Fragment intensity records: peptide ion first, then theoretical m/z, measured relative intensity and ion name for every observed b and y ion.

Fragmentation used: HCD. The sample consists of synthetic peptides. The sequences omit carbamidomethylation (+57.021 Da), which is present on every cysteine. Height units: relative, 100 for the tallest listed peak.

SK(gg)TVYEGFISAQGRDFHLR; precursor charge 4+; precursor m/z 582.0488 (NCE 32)
175.119,11 <y(1)>; 288.203,2 <y(2)>; 330.177,3 <b(2)>; 431.225,5 <b(3)>; 450.744,5 <y(7)++>; 514.773,6 <y(8)++>; 530.293,10 <b(4)>; 550.291,17 <y(9)++>;
572.330,8 <y(4)>; 585.288,6 <b(15)+++>; 593.807,100 <y(10)++>; 650.349,53 <y(11)++>; 687.357,4 <y(5)>; 693.357,6 <b(5)>; 723.884,16 <y(12)++>; 752.394,39 <y(13)++>;
816.916,10 <y(14)++>; 822.399,3 <b(6)>; 879.421,13 <b(7)>; 898.447,7 <y(15)++>; 1026.489,8 <b(8)>

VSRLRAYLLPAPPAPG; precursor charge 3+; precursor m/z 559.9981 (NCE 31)
173.092,97 <y(2)>; 438.235,5 <y(5)>; 536.835,6 <b(9)++>; 585.361,3 <b(10)++>; 620.880,64 <b(11)++>; 669.406,9 <b(12)++>; 717.933,14 <b(13)++>; 753.451,100 <b(14)++>;
1240.752,2 <b(11)>

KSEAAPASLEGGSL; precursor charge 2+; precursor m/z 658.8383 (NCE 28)
132.102,19 <y(1)>; 216.134,3 <b(2)>; 219.134,54 <y(2)>; 276.155,9 <y(3)>; 333.177,14 <y(4)>; 345.177,5 <b(3)>; 371.690,3 <b(8)++>; 416.214,15 <b(4)>;
428.232,6 <b(9)++>; 462.219,16 <y(5)>; 487.251,100 <b(5)>; 492.753,16 <b(10)++>; 521.264,18 <b(11)++>; 549.775,20 <b(12)++>; 575.304,10 <y(6)>; 593.291,14 <b(13)++>;
655.341,20 <b(7)>; 662.336,6 <y(7)>; 733.373,2 <y(8)>; 742.373,25 <b(8)>; 830.425,56 <y(9)>; 855.457,35 <b(9)>; 901.463,6 <y(10)>; 984.500,40 <b(10)>;
1041.521,13 <b(11)>; 1098.543,22 <b(12)>; 1185.575,6 <b(13)>

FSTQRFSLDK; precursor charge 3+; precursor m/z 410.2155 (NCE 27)
147.113,14 <y(1)>; 235.108,5 <b(2)>; 262.140,11 <y(2)>; 375.224,2 <y(3)>; 383.216,1 <y(6)++>; 447.246,5 <y(7)++>; 462.256,3 <y(4)>; 497.769,47 <y(8)++>;
541.285,100 <y(9)++>; 609.324,2 <y(5)>; 620.315,3 <b(5)>; 765.425,1 <y(6)>; 893.484,1 <y(7)>

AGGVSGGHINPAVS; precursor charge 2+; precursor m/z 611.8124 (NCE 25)
106.050,1 <y(1)>; 186.087,3 <b(3)>; 205.118,29 <y(2)>; 285.156,8 <b(4)>; 372.188,2 <b(5)>; 373.208,13 <y(4)>; 425.712,10 <b(10)++>; 426.222,3 <y(9)++>;
474.238,37 <b(11)++>; 487.251,7 <y(5)>; 509.757,100 <b(12)++>; 559.291,34 <b(13)++>; 623.290,1 <b(8)>; 736.374,4 <b(9)>; 850.417,27 <b(10)>; 851.437,10 <y(9)>;
938.469,9 <y(10)>; 947.469,2 <b(11)>; 1018.506,47 <b(12)>

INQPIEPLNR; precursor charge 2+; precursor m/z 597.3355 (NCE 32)
175.119,3 <y(1)>; 228.134,16 <b(2)>; 289.162,2 <y(2)>; 356.193,8 <b(3)>; 419.743,9 <y(7)++>; 499.299,36 <y(4)>; 628.341,11 <y(5)>; 741.425,10 <y(6)>;
838.478,100 <y(7)>; 966.537,7 <y(8)>; 1080.580,2 <y(9)>

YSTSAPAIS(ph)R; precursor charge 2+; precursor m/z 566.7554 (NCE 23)
175.119,5 <y(1)>; 251.103,29 <b(2)>; 312.149,3 <y(5)++>; 342.117,4 <y(2)>; 347.668,4 <y(6)++>; 352.150,3 <b(3)>; 439.182,6 <b(4)>; 441.708,15 <y(8)++>;
455.201,1 <y(3)>; 485.224,7 <y(9)++>; 510.219,20 <b(5)>; 526.238,3 <y(4)>; 607.272,1 <b(6)>; 623.291,100 <y(5)>; 694.328,18 <y(6)>; 781.360,23 <y(7)>;
882.408,33 <y(8)>; 969.440,11 <y(9)>

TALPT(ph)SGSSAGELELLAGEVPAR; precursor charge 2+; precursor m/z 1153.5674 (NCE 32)
173.092,21 <b(2)>; 175.119,9 <y(1)>; 246.156,4 <y(2)>; 286.176,13 <b(3)>; 343.209,100 <y(3)>; 383.229,7 <b(4)>; 442.277,51 <y(4)>; 571.320,10 <y(5)>;
628.341,76 <y(6)>; 699.378,100 <y(7)>; 812.462,64 <y(8)>; 925.547,66 <y(9)>; 1010.983,79 <y(20)++>; 1054.589,69 <y(10)>; 1067.525,19 <y(21)++>; 1167.673,59 <y(11)>;
1296.716,23 <y(12)>; 1353.737,94 <y(13)>; 1424.774,36 <y(14)>; 1511.806,34 <y(15)>; 1598.838,19 <y(16)>; 1655.860,38 <y(17)>; 1742.892,14 <y(18)>

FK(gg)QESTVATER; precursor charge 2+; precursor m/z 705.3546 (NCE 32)
175.119,7 <y(1)>; 304.162,3 <y(2)>; 390.214,16 <b(2)>; 405.209,6 <y(3)>; 476.246,15 <y(4)>; 518.272,11 <b(3)>; 575.315,7 <y(5)>; 631.820,12 <y(10)++>;
647.315,2 <b(4)>; 676.362,11 <y(6)>; 763.394,32 <y(7)>; 835.394,14 <b(6)>; 892.437,43 <y(8)>; 1020.496,100 <y(9)>

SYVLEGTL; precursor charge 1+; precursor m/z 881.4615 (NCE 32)
233.150,5 <y(2)>; 251.103,84 <b(2)>; 290.171,4 <y(3)>; 350.171,100 <b(3)>; 419.214,4 <y(4)>; 463.255,15 <b(4)>; 532.298,5 <y(5)>; 592.298,6 <b(5)>

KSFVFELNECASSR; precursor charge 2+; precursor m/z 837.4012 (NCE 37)
175.119,24 <y(1)>; 216.134,9 <b(2)>; 262.151,3 <y(2)>; 349.183,4 <y(3)>; 363.203,5 <b(3)>; 420.220,4 <y(4)>; 462.271,9 <b(4)>; 580.251,26 <y(5)>;
709.293,12 <y(6)>; 823.336,39 <y(7)>; 936.420,56 <y(8)>; 1065.463,50 <y(9)>; 1212.531,100 <y(10)>; 1311.600,32 <y(11)>; 1458.668,12 <y(12)>; 1545.700,16 <y(13)>

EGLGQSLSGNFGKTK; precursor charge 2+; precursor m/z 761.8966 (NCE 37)
147.113,10 <y(1)>; 187.071,44 <b(2)>; 248.160,32 <y(2)>; 300.155,13 <b(3)>; 357.177,6 <b(4)>; 376.255,12 <y(3)>; 433.277,39 <y(4)>; 485.235,3 <b(5)>;
580.345,30 <y(5)>; 612.323,6 <y(12)++>; 694.388,12 <y(6)>; 751.410,46 <y(7)>; 838.442,100 <y(8)>; 951.526,43 <y(9)>; 1038.558,88 <y(10)>; 1166.616,6 <y(11)>;
1223.638,29 <y(12)>

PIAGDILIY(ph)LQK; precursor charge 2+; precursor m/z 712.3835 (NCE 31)
147.113,9 <y(1)>; 211.144,61 <b(2)>; 275.171,7 <y(2)>; 282.181,27 <b(3)>; 339.203,5 <b(4)>; 388.255,12 <y(3)>; 454.230,33 <b(5)>; 567.314,15 <b(6)>;
631.285,47 <y(4)>; 663.857,2 <y(11)++>; 680.398,12 <b(7)>; 744.369,31 <y(5)>; 793.482,9 <b(8)>; 857.453,42 <y(6)>; 970.537,23 <y(7)>; 1036.511,7 <b(9)>;
1085.564,11 <y(8)>; 1142.586,37 <y(9)>; 1149.596,2 <b(10)>; 1213.623,100 <y(10)>; 1326.707,11 <y(11)>